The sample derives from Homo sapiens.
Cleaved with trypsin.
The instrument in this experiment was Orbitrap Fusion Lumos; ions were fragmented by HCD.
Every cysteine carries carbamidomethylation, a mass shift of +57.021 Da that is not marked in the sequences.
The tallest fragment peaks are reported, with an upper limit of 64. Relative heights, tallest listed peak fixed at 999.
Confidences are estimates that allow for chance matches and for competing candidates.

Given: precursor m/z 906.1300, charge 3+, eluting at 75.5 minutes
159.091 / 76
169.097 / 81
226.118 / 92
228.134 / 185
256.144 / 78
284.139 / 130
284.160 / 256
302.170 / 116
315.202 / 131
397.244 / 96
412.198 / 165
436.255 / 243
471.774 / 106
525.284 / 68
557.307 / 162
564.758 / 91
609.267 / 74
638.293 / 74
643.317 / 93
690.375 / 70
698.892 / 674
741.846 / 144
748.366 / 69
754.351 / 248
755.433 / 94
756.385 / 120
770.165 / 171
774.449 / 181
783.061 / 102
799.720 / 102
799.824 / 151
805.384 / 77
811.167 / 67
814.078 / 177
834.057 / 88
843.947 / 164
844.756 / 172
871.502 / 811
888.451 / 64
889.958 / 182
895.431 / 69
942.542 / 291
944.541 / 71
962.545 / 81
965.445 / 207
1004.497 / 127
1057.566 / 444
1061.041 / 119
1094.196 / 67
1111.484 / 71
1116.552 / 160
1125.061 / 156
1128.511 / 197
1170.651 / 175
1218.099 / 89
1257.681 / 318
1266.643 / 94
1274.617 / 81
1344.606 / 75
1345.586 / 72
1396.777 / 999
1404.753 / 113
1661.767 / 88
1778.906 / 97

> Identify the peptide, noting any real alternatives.
1. ALPWQLNDPNYFSIDAPPSFKPAK, probability 99%

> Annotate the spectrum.
y8 871.502
y10 1057.566
y12 1257.681
y9 942.542
internal PWQLND 754.351
y8^2 436.255
y16^2 889.958
y7 774.449
y11 1170.651
y22^3 844.756
internal PWQ 412.198
internal PPSFK 557.307
y20-17^2 1116.552
y20^2 1125.061
y3 315.202
y18^2 1004.497
y19^2 1061.041
y13 1404.753
y9^2 471.774
y16 1778.906
y21^2 1218.099
immonium W 159.091
internal PNYFS 609.267
internal LPWQ 525.284